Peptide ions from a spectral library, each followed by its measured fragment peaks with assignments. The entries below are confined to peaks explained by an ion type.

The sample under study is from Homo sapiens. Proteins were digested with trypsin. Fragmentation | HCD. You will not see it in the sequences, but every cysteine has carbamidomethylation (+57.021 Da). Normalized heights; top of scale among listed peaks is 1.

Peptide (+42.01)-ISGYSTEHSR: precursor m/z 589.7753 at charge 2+
110.071; 0.23 <H immonium>
128.107; 0.74 <a1>
136.075; 0.63 <Y immonium>
156.102; 0.16 <b1>
175.119; 0.96 <y1>
243.133; 0.44 <b2>
262.151; 0.16 <y2>
282.145; 0.49 <b3-H2O>
358.668; 0.18 <y6++>
399.209; 0.14 <y3>
512.228; 0.24 <y9++>
512.734; 0.26 <y9++ 13C>
528.252; 0.15 <y4>
581.258; 0.22 <prec-NH3++>
629.299; 0.25 <y5>
716.322; 1.00 <y6>
936.417; 0.26 <y8>
1023.451; 0.62 <y9>
Confidence: 99%

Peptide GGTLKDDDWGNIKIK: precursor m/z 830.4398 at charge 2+
129.103; 1.00 <y1-H2O>
130.086; 0.06 <y1-NH3>
147.113; 0.12 <y1>
159.092; 0.07 <W immonium>
172.072; 0.03 <int. GN>
188.104; 0.03 <a3>
198.088; 0.23 <b3-H2O>
216.098; 0.38 <b3>
242.187; 0.27 <y2-H2O>
260.198; 0.19 <y2>
285.157; 0.06 <int. GNI>
301.189; 0.12 <a4>
311.172; 0.20 <b4-H2O>
329.184; 0.12 <b4>
358.151; 0.09 <int. WGN>
359.159; 0.05 <int. KDD>
370.282; 0.08 <y3-H2O>
388.293; 0.23 <y3>
457.280; 0.03 <b5>
471.238; 0.07 <int. WGNI>
474.184; 0.09 <int. KDDD>
501.377; 0.08 <y4>
554.294; 0.09 <b6-H2O>
572.309; 0.08 <b6>
615.423; 0.03 <y5>
672.440; 0.14 <y6>
784.349; 0.07 <b8-H2O>
802.361; 0.24 <b8>
858.523; 0.42 <y7>
973.548; 0.12 <y8>
988.446; 0.06 <b9>
1088.576; 0.11 <y9>
1159.509; 0.14 <b11>
1185.591; 0.05 <y10-H2O>
1186.600; 0.07 <y10-H2O 13C>
1203.605; 0.27 <y10>
1272.582; 0.12 <b12>
1331.697; 0.13 <y11>
Confidence: 99%